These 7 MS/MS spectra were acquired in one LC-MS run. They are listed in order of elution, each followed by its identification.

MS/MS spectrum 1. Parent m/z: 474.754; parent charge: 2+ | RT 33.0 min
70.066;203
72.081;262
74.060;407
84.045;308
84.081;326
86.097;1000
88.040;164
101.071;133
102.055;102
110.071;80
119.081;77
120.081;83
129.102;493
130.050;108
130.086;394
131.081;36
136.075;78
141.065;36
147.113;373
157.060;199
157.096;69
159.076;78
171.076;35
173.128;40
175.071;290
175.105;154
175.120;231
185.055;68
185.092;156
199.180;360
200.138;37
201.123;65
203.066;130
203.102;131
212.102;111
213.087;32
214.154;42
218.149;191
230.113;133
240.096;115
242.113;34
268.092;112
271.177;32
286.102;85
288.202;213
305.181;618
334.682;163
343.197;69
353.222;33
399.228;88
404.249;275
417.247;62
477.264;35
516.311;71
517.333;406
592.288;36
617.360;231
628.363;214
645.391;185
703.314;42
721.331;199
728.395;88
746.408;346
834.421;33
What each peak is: 147.113 y1 +K, 218.149 y2 +A, 305.181 y3 +S, 477.264 y5 +AT, 592.288 y6 +D, 721.331 y7 +E, 834.421 y8 +I, 129.102 y1-H2O, 130.086 y1-NH3, 200.138 y2-H2O, 201.123 y2-NH3, 703.314 y7-H2O, 199.180 a2, 74.060 immonium T, 84.045 immonium E-H2O, 84.081 immonium K-NH3, 86.097 immonium L/I, 88.040 immonium D, 102.055 immonium E
Peptide matches:
* LIEDATSAK via the M+1 peak (confidence 98%)
Backbone bonds with an ion: 7 of 8

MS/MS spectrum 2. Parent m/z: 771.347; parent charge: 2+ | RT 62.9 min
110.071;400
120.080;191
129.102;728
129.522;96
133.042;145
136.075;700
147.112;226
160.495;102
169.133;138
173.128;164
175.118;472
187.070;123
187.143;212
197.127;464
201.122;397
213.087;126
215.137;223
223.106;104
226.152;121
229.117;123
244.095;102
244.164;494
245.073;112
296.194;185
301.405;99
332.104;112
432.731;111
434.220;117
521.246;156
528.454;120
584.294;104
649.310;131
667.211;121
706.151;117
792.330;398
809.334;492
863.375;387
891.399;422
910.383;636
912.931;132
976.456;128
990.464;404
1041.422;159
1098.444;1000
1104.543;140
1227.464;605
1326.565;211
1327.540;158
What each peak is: 175.118 y1 +R, 434.220 y3 +C(+57.02)V, 521.246 y4 +S, 649.310 y5 +Q, 809.334 y6 +C(+57.02), 910.383 y7 +T, 1041.422 y8 +M, 1098.444 y9 +G, 1326.565 y11 +VE, 215.137 b2 +IT, 197.127 b2-H2O, 296.194 b3-H2O, 187.143 a2, 133.042 immonium C(cam)
Peptide matches:
* ITVEGMTC(+57.02)QSC(+57.02)VR via the M+1 peak (confidence 99%)
Backbone bonds with an ion: 9 of 12
Protein's organism: Mytilus edulis

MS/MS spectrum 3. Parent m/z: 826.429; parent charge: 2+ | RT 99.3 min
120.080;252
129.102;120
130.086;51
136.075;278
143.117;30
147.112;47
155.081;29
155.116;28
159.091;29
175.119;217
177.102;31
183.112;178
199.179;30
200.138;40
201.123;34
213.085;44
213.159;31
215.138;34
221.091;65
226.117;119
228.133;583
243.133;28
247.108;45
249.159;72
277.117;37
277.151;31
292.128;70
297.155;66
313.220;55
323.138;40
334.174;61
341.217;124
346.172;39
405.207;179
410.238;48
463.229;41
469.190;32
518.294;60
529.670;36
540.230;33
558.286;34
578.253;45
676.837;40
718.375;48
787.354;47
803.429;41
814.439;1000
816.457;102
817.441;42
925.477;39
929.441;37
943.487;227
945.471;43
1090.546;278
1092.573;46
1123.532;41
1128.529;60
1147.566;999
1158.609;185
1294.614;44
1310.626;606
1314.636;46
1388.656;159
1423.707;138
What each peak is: 175.119 y1 +R, 405.207 y3 +TE, 518.294 y4 +I, 814.439 y7 +PQA, 943.487 y8 +E, 1090.546 y9 +F, 1147.566 y10 +G, 1310.626 y11 +Y, 1423.707 y12 +L, 228.133 b3 +GAV, 341.217 b4 +L, 925.477 y8-H2O, 200.138 a3, 313.220 a4, 213.159 int(VL), 215.138 int(IT), 221.091 int(YG), 226.117 int(PQ), 249.159 int(LY-CO), 277.117 int(FE), 277.151 int(LY), 297.155 int(PQA), 334.174 int(LYG), 410.238 int(PQAI), 120.080 immonium F, 136.075 immonium Y
Peptide matches:
* GAVLYGFEPQAITER via the M+1 peak (confidence 99%)
Backbone bonds with an ion: 9 of 14
Protein's organism: Mytilus edulis

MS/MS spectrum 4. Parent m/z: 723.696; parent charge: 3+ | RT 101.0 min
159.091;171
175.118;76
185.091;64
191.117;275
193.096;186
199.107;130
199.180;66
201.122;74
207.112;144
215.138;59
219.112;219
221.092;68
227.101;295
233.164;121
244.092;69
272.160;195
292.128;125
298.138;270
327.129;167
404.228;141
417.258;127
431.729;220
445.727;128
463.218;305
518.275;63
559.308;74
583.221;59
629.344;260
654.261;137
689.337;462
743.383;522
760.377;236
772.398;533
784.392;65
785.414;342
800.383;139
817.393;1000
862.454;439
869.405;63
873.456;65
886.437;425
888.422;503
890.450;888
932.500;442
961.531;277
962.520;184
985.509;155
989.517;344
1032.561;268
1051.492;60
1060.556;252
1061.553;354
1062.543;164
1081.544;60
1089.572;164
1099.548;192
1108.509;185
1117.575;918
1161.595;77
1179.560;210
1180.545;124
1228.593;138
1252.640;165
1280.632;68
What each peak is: 404.228 y3 +WAK, 518.275 y4 +N, 689.337 y6 +GN, 760.377 y7 +A, 817.393 y8 +G, 888.422 y9 +A, 1051.492 y10 +Y, 1108.509 y11 +G, 1179.560 y12 +A, 417.258 b3 +LFR, 629.344 b5 +PD, 743.383 b6 +N, 890.450 b7 +F, 445.727 b7++, 989.517 b8 +V, 1060.556 b9 +A, 1117.575 b10 +G, 1280.632 b11 +Y, 201.122 y2-NH3, 800.383 y8-NH3, 1099.548 b10-H2O, 233.164 a2, 862.454 a7, 1032.561 a9, 1252.640 a11, 193.096 int(GY-CO), 221.092 int(GY), 292.128 int(AGY), 327.129 int(PDN), 159.091 immonium W, 1061.553 b9 iso1
Peptide matches:
* LFRPDNFVAGYAGAGNNWAK via the M+1 peak (confidence 99%)
Backbone bonds with an ion: 13 of 19

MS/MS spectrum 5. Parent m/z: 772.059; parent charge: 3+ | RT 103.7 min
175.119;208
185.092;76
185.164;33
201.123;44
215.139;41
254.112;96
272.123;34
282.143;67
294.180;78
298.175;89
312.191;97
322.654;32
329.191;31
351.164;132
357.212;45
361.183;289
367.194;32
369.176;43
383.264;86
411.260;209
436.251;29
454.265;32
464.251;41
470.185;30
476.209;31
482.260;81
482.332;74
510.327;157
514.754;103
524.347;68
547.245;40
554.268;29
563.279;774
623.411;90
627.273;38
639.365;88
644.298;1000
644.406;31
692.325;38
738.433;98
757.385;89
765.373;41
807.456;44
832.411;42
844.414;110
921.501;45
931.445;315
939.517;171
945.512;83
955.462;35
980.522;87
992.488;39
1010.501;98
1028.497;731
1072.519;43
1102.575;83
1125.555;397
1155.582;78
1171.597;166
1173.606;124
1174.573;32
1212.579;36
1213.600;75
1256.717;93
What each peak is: 175.119 y1 +R, 361.183 y3 +AD, 476.209 y4 +D, 547.245 y5 +A, 644.298 y6 +P, 322.654 y6++, 757.385 y7 +I, 844.414 y8 +S, 931.445 y9 +S, 1028.497 y10 +P, 514.754 y10++, 1125.555 y11 +P, 563.279 y11++, 1212.579 y12 +S, 298.175 b3 +VPT, 411.260 b4 +L, 510.327 b5 +V, 623.411 b6 +L, 738.433 b7 +D, 939.517 b9 +SN, 1102.575 b10 +Y, 627.273 y6-NH3, 554.268 y11-H2O++, 807.456 b8-H2O, 921.501 b9-H2O, 1171.597 b11-H2O, 383.264 a4, 482.332 a5, 185.092 int(SP), 201.123 int(SI), 215.139 int(TL), 254.112 int(PSS-H2O), 272.123 int(PSS), 282.143 int(SPP), 294.180 int(PTL-H2O), 312.191 int(PTL), 369.176 int(SPPS), 470.185 int(PADAD), 482.260 int(PPSSI)
Peptide matches:
* VPTLVLDSNYSPPSSIPADADR (confidence 98%)
Backbone bonds with an ion: 17 of 21

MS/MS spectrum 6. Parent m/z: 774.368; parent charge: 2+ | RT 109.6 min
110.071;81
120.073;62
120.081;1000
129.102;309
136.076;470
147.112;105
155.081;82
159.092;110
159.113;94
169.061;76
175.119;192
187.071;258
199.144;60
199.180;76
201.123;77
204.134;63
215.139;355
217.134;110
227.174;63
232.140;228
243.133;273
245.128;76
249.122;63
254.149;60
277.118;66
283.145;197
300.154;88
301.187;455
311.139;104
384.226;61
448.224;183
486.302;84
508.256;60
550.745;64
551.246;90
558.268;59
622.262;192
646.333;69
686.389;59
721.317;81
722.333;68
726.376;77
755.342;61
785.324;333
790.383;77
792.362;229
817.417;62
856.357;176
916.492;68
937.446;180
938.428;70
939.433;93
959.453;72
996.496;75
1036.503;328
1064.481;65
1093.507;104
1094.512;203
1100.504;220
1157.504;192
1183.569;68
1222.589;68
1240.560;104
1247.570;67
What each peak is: 147.112 y1 +K, 204.134 y2 +G, 301.187 y3 +P, 448.224 y4 +M(+15.99), 790.383 y7 +ENV, 937.446 y8 +F, 1100.504 y9 +Y, 1247.570 y10 +F, 187.071 b2 +EG, 300.154 b3 +I, 129.102 y1-H2O, 384.226 y4-CH4SO, 726.376 y7-CH4SO, 1036.503 y9-CH4SO, 169.061 b2-H2O, 120.081 immonium F, 136.076 immonium Y
Peptide matches:
* EGIFYFENVM(+15.99)PGK via the M+1 peak (confidence 99%)
Backbone bonds with an ion: 9 of 12
Protein's organism: Mytilus edulis

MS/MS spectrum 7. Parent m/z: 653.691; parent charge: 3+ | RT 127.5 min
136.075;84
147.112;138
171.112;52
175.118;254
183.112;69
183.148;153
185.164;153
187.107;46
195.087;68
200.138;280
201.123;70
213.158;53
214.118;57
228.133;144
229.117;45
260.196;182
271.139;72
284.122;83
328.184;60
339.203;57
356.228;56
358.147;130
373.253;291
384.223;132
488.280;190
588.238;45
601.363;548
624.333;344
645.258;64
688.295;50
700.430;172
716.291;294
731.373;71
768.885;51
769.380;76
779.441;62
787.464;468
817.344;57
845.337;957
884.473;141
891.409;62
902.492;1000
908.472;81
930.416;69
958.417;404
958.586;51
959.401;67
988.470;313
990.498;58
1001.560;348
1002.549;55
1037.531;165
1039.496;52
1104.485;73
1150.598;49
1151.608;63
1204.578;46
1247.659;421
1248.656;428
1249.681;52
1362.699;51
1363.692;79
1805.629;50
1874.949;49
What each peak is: 147.112 y1 +K, 260.196 y2 +I, 779.441 y6, 908.472 y7 +E, 1037.531 y8 +E, 1150.598 y9 +L, 1247.659 y10 +P, 624.333 y10++, 1362.699 y11 +D, 731.373 y12++ +V, 171.112 b2 +LG, 384.223 b4 +VN, 356.228 a4, 1151.608 y9 iso1, 1248.656 y10 iso1, 1363.692 y11 iso1
Peptide matches:
* LGVNIVDPLEEFRTDIK via the M+1 peak (confidence 99%)
Backbone bonds with an ion: 11 of 16
Protein's organism: Mytilus edulis

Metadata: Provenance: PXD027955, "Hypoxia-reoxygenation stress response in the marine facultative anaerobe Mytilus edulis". The sample was obtained from Mytilus edulis. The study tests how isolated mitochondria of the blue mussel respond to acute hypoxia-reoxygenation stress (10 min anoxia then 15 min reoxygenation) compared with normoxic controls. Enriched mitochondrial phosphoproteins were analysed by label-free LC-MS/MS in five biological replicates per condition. Conditions of this sample: material: digestive gland mitochondria; extract: phosphoprotein enrichment; treatment: normoxic control. Proteins were digested with trypsin. Mass spectrometer used: Q Exactive.